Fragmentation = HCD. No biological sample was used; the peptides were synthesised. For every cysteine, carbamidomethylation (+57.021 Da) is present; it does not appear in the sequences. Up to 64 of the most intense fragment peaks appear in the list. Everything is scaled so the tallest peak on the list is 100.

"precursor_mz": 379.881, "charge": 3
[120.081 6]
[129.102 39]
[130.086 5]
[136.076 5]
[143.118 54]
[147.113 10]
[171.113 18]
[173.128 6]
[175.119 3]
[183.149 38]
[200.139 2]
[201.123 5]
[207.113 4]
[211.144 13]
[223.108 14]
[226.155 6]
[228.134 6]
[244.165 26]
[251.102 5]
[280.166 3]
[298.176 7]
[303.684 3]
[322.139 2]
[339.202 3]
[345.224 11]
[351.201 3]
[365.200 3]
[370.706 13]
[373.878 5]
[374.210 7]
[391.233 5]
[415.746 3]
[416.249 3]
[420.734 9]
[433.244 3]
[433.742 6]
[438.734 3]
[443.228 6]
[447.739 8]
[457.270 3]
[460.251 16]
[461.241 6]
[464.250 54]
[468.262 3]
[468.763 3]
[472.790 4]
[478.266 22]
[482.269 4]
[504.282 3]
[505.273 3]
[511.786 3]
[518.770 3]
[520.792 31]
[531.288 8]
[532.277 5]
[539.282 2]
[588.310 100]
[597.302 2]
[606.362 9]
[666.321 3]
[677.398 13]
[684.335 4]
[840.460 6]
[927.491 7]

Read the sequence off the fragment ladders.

Taking the precursor at m/z 379.881 with its charge of 3+, we get a neutral mass of 1136.621 Da.

With water plus a proton (19.018) as the starting point, the y ladder from the C-terminus reads:
y1 147.113: +128.095 = K
y2 244.165: +97.052 = P
y3 391.233: +147.068 = F
y4 478.266: +87.033 = S
y5 606.362: +128.096 = K
y6 677.398: +71.036 = A
y7 840.460: +163.062 = Y
y8 927.491: +87.031 = S
MH+ exceeds the last y ion by 210.14, corresponding to a mass that would fit L/I + P

b series (read from the N-terminus; start 1.007, a proton):
b2 211.144: +210.137 = a mass that would fit L/I + P
b3 298.176: +87.032 = S
b4 461.241: +163.065 = Y
b5 532.277: +71.036 = A

The steps fix [gap 210.137]SYAKSFPK, where a mass stands for residues that they leave open.

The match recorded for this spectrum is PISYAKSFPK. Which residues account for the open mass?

PI weighs 210.137, for the gap of 210.137.
Peptide mass: 1136.623 Da (calculated).

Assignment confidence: 0.99
Matched peaks: 120.081 = imm. F, 129.102 = y1-18, 130.086 = y1-17, 136.076 = imm. Y, 147.113 = y1, 173.128 = internal IS-28, 183.149 = a2, 200.139 = internal AK, 201.123 = internal IS, 211.144 = b2, 223.108 = internal SY-28, 226.155 = y2-18, 244.165 = y2, 251.102 = internal SY, 280.166 = b3-18, 298.176 = b3, 303.684 = y5^2, 322.139 = internal SYA, 339.202 = y6^2, 365.200 = b7-18^2, 373.878 = parent-18^3, 391.233 = y3, 420.734 = y7^2, 433.244 = a4, 438.734 = b8-18^2, 443.228 = b4-18, 447.739 = b8^2, 460.251 = y4-18, 461.241 = b4, 464.250 = y8^2, 478.266 = y4, 504.282 = a5, 511.786 = y9-18^2, 520.792 = y9^2, 532.277 = b5, 606.362 = y5, 677.398 = y6, 840.460 = y7, 927.491 = y8